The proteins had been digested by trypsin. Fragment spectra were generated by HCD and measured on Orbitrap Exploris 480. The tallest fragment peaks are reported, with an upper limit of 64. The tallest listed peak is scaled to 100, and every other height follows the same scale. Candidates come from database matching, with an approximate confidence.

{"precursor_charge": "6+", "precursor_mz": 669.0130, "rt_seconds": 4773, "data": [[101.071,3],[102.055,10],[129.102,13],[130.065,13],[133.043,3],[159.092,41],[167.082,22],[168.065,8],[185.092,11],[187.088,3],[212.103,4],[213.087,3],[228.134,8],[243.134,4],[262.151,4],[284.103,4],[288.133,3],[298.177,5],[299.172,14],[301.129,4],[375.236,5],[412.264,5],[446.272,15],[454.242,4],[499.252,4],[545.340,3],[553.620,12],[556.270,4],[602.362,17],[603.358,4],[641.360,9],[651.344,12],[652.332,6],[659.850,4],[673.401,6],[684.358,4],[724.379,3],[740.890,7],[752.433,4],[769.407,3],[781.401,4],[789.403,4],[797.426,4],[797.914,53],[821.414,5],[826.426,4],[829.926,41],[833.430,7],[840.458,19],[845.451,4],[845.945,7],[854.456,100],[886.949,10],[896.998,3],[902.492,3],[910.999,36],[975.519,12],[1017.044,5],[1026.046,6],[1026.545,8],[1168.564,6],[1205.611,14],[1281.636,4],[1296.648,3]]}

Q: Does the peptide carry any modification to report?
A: Yes, list carbamidomethylation on C29.

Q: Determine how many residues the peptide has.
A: It contains 36 residues.

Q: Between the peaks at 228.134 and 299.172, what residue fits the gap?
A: The two peaks differ by 71.038; this matches alanine (A), residue mass 71.037.

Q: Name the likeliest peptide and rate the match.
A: LNALKPDNRIESEGGLIETWNPNNKPFQC(cam)AGVALSR
Probability: 99%

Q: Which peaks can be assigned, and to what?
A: imm Q (101.071), imm E (102.055), imm C(cam) (133.043), imm W (159.092), internal PD-CO (185.092), internal NP (212.103), internal PD (213.087), b2 (228.134), internal IE (243.134), y2 (262.151), internal TW (288.133), b3 (299.172), internal WN (301.129), y3 (375.236), y4 (446.272), internal PNNK (454.242), y5 (545.340), y15+++ (553.620), y6 (602.362), y7 (673.401), b19+++ (684.358), y13++ (724.379), b13++ (740.890), b7 (752.433), b14++ (769.407), y14++ (781.401), b15-NH3++ (789.403), b15++ (797.914), y15-NH3++ (821.414), y15++ (829.926), y8 (833.430), b16-H2O++ (845.451), b16-NH3++ (845.945), b16++ (854.456), y16++ (886.949), b17-NH3++ (902.492), b17++ (910.999), b18++ (975.519), b19-H2O++ (1017.044), b19++ (1026.046), b19++ iso1 (1026.545), y11 (1205.611)

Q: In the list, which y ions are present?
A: y2, y3, y4, y5, y6, y7, y8, y11, y13, y14, y15 and y16.

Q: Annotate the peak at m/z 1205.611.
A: The peak at m/z 1205.611 belongs to y11, i.e. the last 11 residues (PFQCAGVALSR), charge 1+.

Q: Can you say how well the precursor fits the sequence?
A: From the calculated m/z, 669.0119, an error of +1.7 ppm follows.

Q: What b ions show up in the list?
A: b2, b3, b7, b13, b14, b15, b16, b17, b18 and b19.